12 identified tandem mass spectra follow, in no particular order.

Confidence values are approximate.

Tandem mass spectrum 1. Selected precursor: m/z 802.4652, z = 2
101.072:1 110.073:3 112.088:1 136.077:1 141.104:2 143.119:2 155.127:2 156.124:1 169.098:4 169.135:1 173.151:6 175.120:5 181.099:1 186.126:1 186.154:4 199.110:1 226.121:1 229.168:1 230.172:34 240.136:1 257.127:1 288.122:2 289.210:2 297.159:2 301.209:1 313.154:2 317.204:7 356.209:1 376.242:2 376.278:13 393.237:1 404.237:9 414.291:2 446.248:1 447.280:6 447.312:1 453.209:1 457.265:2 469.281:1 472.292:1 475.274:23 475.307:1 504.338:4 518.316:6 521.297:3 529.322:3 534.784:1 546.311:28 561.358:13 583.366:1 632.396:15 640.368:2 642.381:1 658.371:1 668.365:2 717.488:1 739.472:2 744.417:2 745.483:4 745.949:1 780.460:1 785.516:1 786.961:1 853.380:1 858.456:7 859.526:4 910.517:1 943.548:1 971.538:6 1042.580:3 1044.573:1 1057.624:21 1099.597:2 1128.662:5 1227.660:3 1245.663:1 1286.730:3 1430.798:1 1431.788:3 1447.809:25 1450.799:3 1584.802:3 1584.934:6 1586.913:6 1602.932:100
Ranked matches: {"(tmt)-SSAAPTNIAGQK(tmt) selected as M+1": "confident, 99%"}
Protein's organism: Cupriavidus necator
Peak assignments: 101.072 Imm-Q, 141.104 int(AP-CO), 169.098 int(AP), 181.099 int(PT-H2O), 199.110 int(PT), 230.172 intact tag, 240.136 int(AAP), 257.127 int(AGQ), 289.210 a1, 313.154 int(PTN), 317.204 b1, 376.242 a2, 376.278 y1, 404.237 b2, 447.280 a3, 457.265 b3-H2O, 475.274 b3, 504.338 y2, 518.316 a4, 529.322 y8^2+, 546.311 b4, 561.358 y3, 632.396 y4, 744.417 b6, 745.483 y5, 858.456 b7, 859.526 y6, 943.548 y7-NH3, 971.538 b8, 1042.580 b9, 1057.624 y8, 1099.597 b10, 1128.662 y9, 1227.660 b11, 1286.730 y11, 1602.932 parent

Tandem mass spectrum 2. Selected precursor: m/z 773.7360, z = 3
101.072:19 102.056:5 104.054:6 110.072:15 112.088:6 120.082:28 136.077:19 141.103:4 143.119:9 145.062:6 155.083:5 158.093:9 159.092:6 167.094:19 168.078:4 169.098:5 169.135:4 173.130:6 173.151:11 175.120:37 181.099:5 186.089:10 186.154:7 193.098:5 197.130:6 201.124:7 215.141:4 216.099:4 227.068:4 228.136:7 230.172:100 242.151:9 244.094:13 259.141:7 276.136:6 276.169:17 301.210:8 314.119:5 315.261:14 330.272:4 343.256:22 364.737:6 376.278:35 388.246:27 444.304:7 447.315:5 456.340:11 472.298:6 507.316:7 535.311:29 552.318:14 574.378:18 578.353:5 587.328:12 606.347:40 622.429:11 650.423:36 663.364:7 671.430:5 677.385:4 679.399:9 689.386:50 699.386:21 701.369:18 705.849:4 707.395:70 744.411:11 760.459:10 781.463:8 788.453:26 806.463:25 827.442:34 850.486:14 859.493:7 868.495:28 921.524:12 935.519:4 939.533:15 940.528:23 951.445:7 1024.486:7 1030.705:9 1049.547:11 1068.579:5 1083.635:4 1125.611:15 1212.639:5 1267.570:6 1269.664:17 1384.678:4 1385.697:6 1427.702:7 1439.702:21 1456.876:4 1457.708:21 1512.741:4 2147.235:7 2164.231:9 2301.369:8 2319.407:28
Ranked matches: {"(tmt)-ASFATVQDGSGQIQFYITR selected as M+1": "confident, 99%"}
Protein's organism: Cupriavidus necator
Peak assignments: 101.072 Imm-Q, 112.088 Imm-R-NH3, 120.082 Imm-F, 136.077 Imm-Y, 145.062 int(GS), 158.093 y1-NH3, 173.130 int(TV-CO), 175.120 y1, 186.089 int(GQ), 197.130 int(IT-H2O), 201.124 int(TV), 215.141 int(IT), 216.099 int(QD-CO), 228.136 int(VQ), 230.172 intact tag, 242.151 int(QI), 244.094 int(QD), 259.141 y2-NH3, 276.136 int(QF), 276.169 y2, 301.210 b1, 388.246 b2, 507.316 a3, 535.311 b3, 552.318 y4, 578.353 a4, 606.347 b4, 679.399 a5, 689.386 b5-H2O, 699.386 y5, 707.395 b5, 788.453 b6-H2O, 806.463 b6, 827.442 y6, 940.528 y7, 1049.547 b8, 1068.579 y8, 1125.611 y9, 1212.639 y10, 1269.664 y11, 1384.678 y12, 1512.741 y13

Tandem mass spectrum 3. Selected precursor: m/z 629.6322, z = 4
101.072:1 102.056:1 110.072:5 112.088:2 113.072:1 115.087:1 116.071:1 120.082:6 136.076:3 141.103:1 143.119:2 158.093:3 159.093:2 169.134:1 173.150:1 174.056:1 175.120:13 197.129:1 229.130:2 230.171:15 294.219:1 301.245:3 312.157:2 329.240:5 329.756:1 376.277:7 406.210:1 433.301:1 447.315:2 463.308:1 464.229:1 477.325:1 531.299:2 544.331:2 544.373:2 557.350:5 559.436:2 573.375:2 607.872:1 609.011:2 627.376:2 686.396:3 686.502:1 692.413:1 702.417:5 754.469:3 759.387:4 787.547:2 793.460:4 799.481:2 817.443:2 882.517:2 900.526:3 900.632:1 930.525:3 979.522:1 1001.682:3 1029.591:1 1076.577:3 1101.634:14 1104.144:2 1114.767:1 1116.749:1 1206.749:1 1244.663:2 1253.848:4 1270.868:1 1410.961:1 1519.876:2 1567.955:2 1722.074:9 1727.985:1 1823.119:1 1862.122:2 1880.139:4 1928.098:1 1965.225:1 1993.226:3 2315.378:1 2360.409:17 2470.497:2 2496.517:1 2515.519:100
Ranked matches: {"(tmt)-K(tmt)VTLTLRPAPADTGIVFTR selected as M+1": "fairly confident, 90%"}
Protein's organism: Cupriavidus necator
Peak assignments: 112.088 Imm-R-NH3, 120.082 Imm-F, 158.093 y1-NH3, 175.120 y1, 230.171 intact tag, 294.219 b1^2+, 406.210 y3-NH3, 559.436 a1, 686.502 b2, 692.413 y6, 787.547 b3, 793.460 y7, 900.632 b4, 979.522 y9, 1001.682 b5, 1076.577 y10, 1114.767 b6, 1244.663 y12, 1253.848 b7-NH3, 1270.868 b7, 1722.074 b12, 1727.985 y16, 1823.119 b13, 1862.122 b14-H2O, 1880.139 b14, 1928.098 y18, 1965.225 a15, 1993.226 b15

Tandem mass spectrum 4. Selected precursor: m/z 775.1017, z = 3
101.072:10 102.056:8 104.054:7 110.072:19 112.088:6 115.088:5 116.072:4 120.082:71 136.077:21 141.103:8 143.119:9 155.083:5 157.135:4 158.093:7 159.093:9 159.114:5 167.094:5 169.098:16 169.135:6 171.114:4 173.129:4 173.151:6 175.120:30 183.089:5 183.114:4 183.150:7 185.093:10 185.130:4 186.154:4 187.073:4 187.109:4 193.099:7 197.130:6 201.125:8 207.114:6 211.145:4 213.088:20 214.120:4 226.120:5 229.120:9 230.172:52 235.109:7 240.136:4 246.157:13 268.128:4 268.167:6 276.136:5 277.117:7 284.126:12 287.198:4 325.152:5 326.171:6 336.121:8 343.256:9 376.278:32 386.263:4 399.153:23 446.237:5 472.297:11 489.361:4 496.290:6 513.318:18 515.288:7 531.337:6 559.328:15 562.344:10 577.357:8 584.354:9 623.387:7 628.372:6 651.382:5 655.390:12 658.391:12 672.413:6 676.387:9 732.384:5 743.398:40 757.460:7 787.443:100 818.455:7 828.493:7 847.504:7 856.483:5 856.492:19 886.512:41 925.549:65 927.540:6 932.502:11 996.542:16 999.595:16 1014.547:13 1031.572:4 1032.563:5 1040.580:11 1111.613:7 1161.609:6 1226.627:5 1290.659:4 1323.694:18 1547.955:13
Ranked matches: {"(tmt)-LESIDVLPDADPAVVLAEAR selected as M+1": "confident, 99%"}
Protein's organism: Cupriavidus necator
Peak assignments: 102.056 Imm-E, 112.088 Imm-R-NH3, 158.093 y1-NH3, 175.120 y1, 230.172 intact tag, 246.157 y2, 268.167 int(PAV), 284.126 int(PDA), 326.171 int(LPD), 343.256 b1, 399.153 int(PDAD), 446.237 y4, 472.297 b2, 531.337 a3, 559.328 b3, 658.391 y6, 672.413 b4, 757.460 y7, 787.443 b5, 828.493 y8, 886.512 b6, 925.549 y9, 999.595 b7, 1040.580 y10, 1111.613 y11, 1323.694 y13

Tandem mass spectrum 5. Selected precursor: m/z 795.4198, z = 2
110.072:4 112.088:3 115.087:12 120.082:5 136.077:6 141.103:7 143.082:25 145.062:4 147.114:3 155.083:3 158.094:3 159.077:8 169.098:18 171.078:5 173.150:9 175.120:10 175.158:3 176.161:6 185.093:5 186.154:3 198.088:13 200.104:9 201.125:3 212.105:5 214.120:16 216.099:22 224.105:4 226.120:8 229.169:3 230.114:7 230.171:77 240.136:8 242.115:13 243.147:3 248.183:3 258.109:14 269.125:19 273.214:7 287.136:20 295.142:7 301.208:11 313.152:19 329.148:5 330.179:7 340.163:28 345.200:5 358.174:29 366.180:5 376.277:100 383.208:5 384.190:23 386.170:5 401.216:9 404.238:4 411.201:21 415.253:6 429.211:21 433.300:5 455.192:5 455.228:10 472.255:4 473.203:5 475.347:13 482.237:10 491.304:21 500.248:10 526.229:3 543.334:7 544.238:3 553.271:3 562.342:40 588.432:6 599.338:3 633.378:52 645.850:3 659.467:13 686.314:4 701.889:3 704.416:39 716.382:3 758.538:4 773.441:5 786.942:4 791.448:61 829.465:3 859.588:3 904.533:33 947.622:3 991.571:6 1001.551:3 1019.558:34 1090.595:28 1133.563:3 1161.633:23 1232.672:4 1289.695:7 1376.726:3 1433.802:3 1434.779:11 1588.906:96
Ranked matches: {"AAASGAAADLSAAADK(tmt)": "confident, 99%"}
Error: -0.6 ppm
Protein's organism: Cupriavidus necator
Peak assignments: 115.087 a2, 143.082 b2, 145.062 int(SG), 159.077 int(AS), 198.088 int(ASG-H2O), 200.104 int(GAA), 201.125 int(LS), 212.105 int(AAS-H2O), 214.120 b3, 216.099 int(ASG), 230.114 int(AAS), 230.171 intact tag, 258.109 int(AAD), 287.136 int(AASG), 329.148 int(AAAD), 330.179 a5, 340.163 b5-H2O, 358.174 b5, 376.277 y1, 401.216 a6, 411.201 b6-H2O, 429.211 b6, 472.255 a7, 482.237 b7-H2O, 491.304 y2, 500.248 b7, 553.271 b8-H2O, 562.342 y3, 633.378 y4, 686.314 b9, 704.416 y5, 773.441 y6-H2O, 791.448 y6, 904.533 y7, 1001.551 y8-H2O, 1019.558 y8, 1090.595 y9, 1161.633 y10, 1232.672 y11, 1289.695 y12, 1376.726 y13

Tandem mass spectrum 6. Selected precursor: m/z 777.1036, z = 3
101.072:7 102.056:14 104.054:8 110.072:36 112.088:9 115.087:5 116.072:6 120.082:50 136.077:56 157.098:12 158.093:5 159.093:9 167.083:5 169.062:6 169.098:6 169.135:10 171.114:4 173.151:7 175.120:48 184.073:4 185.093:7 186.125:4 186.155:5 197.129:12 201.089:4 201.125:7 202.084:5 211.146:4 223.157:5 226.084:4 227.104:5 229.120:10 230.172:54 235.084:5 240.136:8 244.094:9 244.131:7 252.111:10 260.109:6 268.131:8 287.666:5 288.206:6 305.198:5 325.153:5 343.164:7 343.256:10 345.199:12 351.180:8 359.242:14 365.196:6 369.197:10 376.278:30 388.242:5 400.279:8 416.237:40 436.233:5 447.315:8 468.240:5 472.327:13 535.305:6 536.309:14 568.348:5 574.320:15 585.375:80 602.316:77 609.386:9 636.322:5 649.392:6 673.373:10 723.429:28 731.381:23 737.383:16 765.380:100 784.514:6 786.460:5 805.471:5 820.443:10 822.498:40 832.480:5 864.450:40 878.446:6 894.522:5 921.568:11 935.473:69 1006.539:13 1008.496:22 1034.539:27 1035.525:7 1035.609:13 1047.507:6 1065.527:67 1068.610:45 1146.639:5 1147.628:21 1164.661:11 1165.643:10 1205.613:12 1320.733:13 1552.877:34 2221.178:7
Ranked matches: {"(tmt)-IGSDEFGVLLPSIADPTLVR selected as M+1": "confident, 99%"}
Protein's organism: Cupriavidus necator
Peak assignments: 102.056 Imm-E, 112.088 Imm-R-NH3, 120.082 Imm-F, 158.093 y1-NH3, 175.120 y1, 230.172 intact tag, 343.256 b1, 400.279 b2, 568.348 y5-NH3, 585.375 y5, 731.381 b5, 878.446 b6, 935.473 b7, 1034.539 b8, 1068.610 y10, 1147.628 b9, 1164.661 y11-NH3

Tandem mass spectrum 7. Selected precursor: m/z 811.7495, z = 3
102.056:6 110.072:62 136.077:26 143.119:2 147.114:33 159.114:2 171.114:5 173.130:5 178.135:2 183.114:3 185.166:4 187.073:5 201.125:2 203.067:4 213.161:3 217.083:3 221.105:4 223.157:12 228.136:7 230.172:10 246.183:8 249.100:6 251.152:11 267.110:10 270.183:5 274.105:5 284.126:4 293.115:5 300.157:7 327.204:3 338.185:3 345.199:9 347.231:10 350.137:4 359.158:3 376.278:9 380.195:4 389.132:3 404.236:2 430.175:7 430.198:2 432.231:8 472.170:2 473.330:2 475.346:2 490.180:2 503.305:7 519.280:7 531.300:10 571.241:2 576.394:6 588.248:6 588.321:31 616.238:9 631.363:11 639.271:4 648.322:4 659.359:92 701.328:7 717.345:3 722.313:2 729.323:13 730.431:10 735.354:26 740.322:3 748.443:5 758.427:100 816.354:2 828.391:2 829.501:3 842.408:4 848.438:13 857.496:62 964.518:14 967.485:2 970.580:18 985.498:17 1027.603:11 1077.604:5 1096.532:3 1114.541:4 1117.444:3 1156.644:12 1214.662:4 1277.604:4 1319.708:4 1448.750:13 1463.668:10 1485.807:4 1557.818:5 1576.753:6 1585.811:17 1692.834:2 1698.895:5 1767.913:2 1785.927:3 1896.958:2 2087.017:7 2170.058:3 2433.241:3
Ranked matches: {"DSVGAVVLGEYEHISEGDTVK(tmt)": "confident, 98%"}
Error: -0.3 ppm
Protein's organism: Cupriavidus necator
Peak assignments: 102.056 Imm-E, 110.072 Imm-H, 136.077 Imm-Y, 203.067 b2, 230.172 intact tag, 284.126 b3-H2O, 359.158 b4, 376.278 y1, 430.198 b5, 475.346 y2, 576.394 y3, 730.431 y5-H2O, 748.443 y5, 964.518 y7, 1077.604 y8, 1214.662 y9, 1692.834 y13, 2433.241 parent

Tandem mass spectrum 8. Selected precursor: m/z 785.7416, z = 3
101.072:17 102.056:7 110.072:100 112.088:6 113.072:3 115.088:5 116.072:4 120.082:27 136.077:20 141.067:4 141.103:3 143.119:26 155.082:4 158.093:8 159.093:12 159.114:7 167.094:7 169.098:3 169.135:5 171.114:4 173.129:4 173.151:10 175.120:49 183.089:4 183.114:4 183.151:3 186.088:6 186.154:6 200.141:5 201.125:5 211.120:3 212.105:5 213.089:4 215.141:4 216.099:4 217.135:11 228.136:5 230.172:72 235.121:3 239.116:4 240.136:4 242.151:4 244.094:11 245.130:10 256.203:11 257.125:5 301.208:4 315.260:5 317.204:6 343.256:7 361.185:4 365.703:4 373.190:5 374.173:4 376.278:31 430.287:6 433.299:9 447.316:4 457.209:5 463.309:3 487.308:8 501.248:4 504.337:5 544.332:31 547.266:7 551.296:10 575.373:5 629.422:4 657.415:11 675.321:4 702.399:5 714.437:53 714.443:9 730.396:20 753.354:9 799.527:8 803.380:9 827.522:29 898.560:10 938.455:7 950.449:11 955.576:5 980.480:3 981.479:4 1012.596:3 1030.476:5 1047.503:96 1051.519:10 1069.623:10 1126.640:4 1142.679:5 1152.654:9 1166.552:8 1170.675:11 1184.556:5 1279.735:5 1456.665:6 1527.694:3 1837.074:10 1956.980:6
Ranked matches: {"(tmt)-SLNLGIAGGGTHPFQQWADR selected as M+1": "fairly confident, 90%"}
Protein's organism: Cupriavidus necator
Peak assignments: 101.072 Imm-Q, 110.072 Imm-H, 112.088 Imm-R-NH3, 120.082 Imm-F, 143.119 int(LG-CO), 158.093 y1-NH3, 159.093 Imm-W, 171.114 int(LG), 175.120 y1, 186.088 int(AGG), 200.141 int(LN-CO), 211.120 int(TH-CO), 216.099 int(GGT), 217.135 int(PF-CO), 228.136 int(LN), 230.172 intact tag, 235.121 int(HP), 239.116 int(TH), 242.151 int(GIA), 245.130 int(PF), 257.125 int(QQ), 317.204 b1, 361.185 y3, 373.190 int(PFQ), 430.287 b2, 501.248 int(PFQQ), 544.332 b3, 547.266 y4, 629.422 a4, 657.415 b4, 675.321 y5, 714.437 b5, 799.527 a6, 803.380 y6, 827.522 b6, 898.560 b7, 950.449 y7, 955.576 b8, 1012.596 b9, 1030.476 y8-NH3, 1047.503 y8, 1069.623 b10, 1142.679 a11, 1152.654 b11-H2O, 1166.552 y9-H2O, 1170.675 b11, 1184.556 y9, 1456.665 y13, 1527.694 y14

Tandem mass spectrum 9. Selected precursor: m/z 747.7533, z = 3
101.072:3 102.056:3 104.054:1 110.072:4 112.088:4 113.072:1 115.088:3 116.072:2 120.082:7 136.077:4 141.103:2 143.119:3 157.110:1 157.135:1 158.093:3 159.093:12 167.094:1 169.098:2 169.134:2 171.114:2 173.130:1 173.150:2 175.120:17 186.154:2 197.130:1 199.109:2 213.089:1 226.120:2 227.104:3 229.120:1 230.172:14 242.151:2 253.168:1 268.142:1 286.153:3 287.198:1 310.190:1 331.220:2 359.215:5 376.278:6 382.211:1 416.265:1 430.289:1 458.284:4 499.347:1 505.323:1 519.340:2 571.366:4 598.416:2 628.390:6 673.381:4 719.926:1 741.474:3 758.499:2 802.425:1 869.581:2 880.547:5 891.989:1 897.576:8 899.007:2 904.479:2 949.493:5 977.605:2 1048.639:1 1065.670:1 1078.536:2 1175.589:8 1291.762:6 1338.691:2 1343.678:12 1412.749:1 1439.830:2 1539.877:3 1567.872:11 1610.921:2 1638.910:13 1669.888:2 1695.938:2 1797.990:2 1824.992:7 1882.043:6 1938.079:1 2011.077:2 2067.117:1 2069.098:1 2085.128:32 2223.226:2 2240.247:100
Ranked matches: {"(tmt)-EVLGLRPAPEFEAWLQR selected as M+1": "confident, 99%"}
Protein's organism: Cupriavidus necator
Peak assignments: 101.072 Imm-Q, 102.056 Imm-E, 112.088 Imm-R-NH3, 120.082 Imm-F, 141.103 int(PA-CO), 143.119 int(LG-CO), 157.110 y1-H2O, 158.093 y1-NH3, 159.093 Imm-W, 169.098 int(PA), 171.114 int(LG), 175.120 y1, 199.109 int(PE-CO), 227.104 int(PE), 230.172 intact tag, 242.151 int(LQ), 286.153 y2-NH3, 331.220 a1, 359.215 b1, 416.265 y3, 430.289 a2, 458.284 b2, 571.366 b3, 628.390 b4, 673.381 y5, 719.926 b11^2+, 741.474 b5, 802.425 y6, 869.581 a6, 880.547 b6-NH3, 891.989 y15^2+, 897.576 b6, 904.479 b14-NH3^2+, 949.493 y7, 977.605 b7-NH3, 1048.639 b8-NH3, 1065.670 b8, 1078.536 y8, 1175.589 y9, 1291.762 b10, 1343.678 y11, 1539.877 a12, 1567.872 b12, 1610.921 a13, 1638.910 b13, 1669.888 y14, 1824.992 b14, 1882.043 y16, 1938.079 b15, 2240.247 parent

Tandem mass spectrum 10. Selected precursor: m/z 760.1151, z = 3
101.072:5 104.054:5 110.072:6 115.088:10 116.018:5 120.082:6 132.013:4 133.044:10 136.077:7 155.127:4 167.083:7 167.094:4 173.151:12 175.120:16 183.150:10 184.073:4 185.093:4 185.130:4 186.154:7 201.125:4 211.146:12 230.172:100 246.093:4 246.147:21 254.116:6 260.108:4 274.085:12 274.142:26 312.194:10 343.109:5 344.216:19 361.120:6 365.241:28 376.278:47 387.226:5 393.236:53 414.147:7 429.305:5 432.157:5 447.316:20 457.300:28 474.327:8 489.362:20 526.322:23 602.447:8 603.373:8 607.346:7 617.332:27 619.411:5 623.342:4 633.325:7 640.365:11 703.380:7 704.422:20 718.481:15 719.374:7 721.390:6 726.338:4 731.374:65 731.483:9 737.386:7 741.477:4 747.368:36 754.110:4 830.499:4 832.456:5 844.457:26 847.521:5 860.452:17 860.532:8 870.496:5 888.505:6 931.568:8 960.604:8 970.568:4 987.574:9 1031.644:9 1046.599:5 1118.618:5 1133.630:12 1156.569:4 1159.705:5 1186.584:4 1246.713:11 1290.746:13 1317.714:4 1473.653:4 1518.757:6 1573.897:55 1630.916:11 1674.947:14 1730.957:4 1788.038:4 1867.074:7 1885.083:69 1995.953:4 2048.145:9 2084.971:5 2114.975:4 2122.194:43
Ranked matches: {"(tmt)-YPLTPSVMQALEVSK(tmt)R selected as M+1": "fairly confident, 90%"}
Protein's organism: Cupriavidus necator
Peak assignments: 101.072 Imm-Q, 104.054 Imm-M, 136.077 Imm-Y, 175.120 y1, 230.172 intact tag, 312.194 int(PLT), 365.241 a1, 393.236 b1, 603.373 b3, 619.411 y3, 704.422 b4, 718.481 y4, 830.499 y5-NH3, 847.521 y5, 870.496 b6-H2O, 888.505 b6, 960.604 y6, 987.574 b7, 1031.644 y7, 1118.618 b8, 1159.705 y8, 1290.746 y9, 1317.714 b10, 1573.897 y12, 1674.947 y13, 1788.038 y14, 1867.074 y15-H2O, 1885.083 y15

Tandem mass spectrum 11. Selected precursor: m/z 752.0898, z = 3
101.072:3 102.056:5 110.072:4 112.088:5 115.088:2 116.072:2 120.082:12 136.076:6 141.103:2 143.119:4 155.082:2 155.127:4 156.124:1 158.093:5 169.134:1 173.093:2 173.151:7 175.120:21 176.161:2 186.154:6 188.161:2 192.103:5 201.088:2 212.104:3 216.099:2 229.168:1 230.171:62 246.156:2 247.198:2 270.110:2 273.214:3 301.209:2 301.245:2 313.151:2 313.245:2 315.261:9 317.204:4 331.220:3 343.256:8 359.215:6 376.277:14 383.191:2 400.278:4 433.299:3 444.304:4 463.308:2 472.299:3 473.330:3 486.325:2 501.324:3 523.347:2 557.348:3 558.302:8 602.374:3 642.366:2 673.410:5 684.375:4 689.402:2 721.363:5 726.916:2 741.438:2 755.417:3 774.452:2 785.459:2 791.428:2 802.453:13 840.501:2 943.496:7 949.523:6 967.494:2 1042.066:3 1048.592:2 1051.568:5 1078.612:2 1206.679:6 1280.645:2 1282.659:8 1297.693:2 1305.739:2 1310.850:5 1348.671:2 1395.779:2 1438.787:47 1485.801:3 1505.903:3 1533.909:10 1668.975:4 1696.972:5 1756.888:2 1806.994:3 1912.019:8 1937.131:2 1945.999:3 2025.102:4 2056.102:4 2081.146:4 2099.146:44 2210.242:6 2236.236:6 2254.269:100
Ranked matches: {"(tmt)-LGTTAEFVQK(tmt)YPNTAR": "confident, 99%"}
Error: -2.1 ppm
Protein's organism: Cupriavidus necator
Peak assignments: 101.072 Imm-Q, 102.056 Imm-E, 112.088 Imm-R-NH3, 120.082 Imm-F, 136.076 Imm-Y, 158.093 y1-NH3, 175.120 y1, 230.171 intact tag, 246.156 y2, 313.151 int(PNT), 315.261 a1, 343.256 b1, 400.278 b2, 473.330 a3, 501.324 b3, 558.302 y5, 602.374 b4, 673.410 b5, 721.363 y6, 726.916 y10^2+, 791.428 y11^2+, 802.453 b6, 949.523 b7, 1048.592 b8, 1206.679 y8, 1533.909 b10, 1668.975 a11, 1696.972 b11, 1912.019 y15, 2254.269 parent

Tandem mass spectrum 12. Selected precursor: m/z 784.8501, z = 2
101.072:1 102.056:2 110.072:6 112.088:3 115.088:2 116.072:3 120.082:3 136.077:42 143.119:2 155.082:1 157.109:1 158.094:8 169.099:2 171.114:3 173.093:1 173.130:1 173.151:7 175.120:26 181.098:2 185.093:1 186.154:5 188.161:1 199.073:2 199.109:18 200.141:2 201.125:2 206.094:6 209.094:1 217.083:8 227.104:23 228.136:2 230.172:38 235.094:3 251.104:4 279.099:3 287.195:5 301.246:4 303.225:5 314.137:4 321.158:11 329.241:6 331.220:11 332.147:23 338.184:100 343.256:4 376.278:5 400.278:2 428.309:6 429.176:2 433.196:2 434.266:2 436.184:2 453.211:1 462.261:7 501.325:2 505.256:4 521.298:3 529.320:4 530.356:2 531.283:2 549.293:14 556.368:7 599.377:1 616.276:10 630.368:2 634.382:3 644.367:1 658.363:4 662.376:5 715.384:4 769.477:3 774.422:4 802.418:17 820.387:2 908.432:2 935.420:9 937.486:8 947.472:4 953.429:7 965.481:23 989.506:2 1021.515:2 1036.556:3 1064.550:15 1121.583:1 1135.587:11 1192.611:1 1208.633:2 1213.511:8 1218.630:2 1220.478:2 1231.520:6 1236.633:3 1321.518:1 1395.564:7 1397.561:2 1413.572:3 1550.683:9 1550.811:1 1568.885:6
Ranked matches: {"(tmt)-TM(ox)SIC(cam)DYDYR": "confident, 99%"}
Error: +0.4 ppm
Protein's organism: Cupriavidus necator
Peak assignments: 112.088 Imm-R-NH3, 136.077 Imm-Y, 157.109 y1-H2O, 158.094 y1-NH3, 175.120 y1, 230.172 intact tag, 303.225 a1, 321.158 y2-NH3, 331.220 b1, 338.184 y2, 436.184 y3-NH3, 453.211 y3, 616.276 y4, 820.387 b5-H2O, 935.420 b6-H2O, 953.429 b6, 1213.511 b8-H2O, 1220.478 y9-H2O, 1231.520 b8

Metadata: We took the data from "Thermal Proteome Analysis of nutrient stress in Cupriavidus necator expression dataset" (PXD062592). Sample from Cupriavidus necator H16. The digest was prepared with trypsin. For these measurements the instrument was Q Exactive. The software merged each recognised isotope cluster into one peak at charge 1.